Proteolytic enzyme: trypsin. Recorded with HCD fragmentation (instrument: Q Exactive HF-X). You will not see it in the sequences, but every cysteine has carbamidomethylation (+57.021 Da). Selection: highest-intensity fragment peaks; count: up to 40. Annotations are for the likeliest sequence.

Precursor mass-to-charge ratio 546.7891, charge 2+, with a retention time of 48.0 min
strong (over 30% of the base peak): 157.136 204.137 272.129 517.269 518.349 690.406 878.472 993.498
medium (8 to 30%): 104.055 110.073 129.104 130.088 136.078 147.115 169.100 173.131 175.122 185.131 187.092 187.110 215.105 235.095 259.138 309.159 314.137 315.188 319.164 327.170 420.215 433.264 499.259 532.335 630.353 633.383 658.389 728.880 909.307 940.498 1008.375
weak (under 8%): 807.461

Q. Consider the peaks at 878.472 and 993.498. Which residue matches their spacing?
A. Gap 115.026: aspartate (D), residue mass 115.027.

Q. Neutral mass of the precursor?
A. 1091.564 Da, obtained as 2 × (m/z − 1.00728).

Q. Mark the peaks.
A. y1 = 175.122, y4 = 532.335, y5 = 633.383, y6 = 690.406, y8 = 878.472, y9 = 993.498, b2 = 215.105, b3 = 272.129, a2 = 187.110, imm M = 104.055

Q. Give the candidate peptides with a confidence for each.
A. VDGMGTMILR (0.99)